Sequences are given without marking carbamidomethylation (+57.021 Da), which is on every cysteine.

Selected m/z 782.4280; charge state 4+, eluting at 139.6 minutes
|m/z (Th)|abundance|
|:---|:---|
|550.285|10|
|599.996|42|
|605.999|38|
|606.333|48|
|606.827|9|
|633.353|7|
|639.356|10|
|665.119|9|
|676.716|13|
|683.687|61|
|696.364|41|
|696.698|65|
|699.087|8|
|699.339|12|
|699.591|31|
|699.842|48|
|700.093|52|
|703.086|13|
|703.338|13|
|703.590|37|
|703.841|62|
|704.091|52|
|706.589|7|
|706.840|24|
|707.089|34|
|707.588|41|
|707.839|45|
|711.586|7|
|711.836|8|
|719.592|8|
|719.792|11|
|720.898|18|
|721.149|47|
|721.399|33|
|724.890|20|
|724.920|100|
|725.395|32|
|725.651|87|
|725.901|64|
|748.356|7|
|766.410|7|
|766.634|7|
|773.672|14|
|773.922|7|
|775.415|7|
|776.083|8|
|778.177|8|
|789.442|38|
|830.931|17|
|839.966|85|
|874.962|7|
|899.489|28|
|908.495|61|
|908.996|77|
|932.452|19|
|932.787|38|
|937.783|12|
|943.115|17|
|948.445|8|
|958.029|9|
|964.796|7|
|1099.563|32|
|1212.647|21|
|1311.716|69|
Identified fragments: 724.920 is y13++; 789.442 is y14++ +E; 839.966 is y15++ +T; 908.495 is y16++ +H; 605.999 is y16+++; 958.029 is y17++ +V; 676.716 is y18+++ +L; 1099.563 is b9; 550.285 is b9++; 1212.647 is b10 +L; 606.827 is b10++; 1311.716 is b11 +V; 724.890 is b12++ +H; 775.415 is b13++ +T; 899.489 is y16-H2O++; 766.410 is b13-H2O++; 830.931 is b14-H2O++; 778.177 is parent-NH3++++; 606.333 is y16+++ isotope; 725.395 is b12++ isotope; 908.996 is y16++ isotope
Call: LDLERETIELVHTEPTNVAQLPSRIPR
Confidence: weak
Observed mass: 3125.683 Da

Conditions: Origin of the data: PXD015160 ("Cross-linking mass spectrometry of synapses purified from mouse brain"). The origin of the sample is Mus musculus. The proteins had been digested by trypsin. Which instrument and fragmentation? LTQ Orbitrap and CID.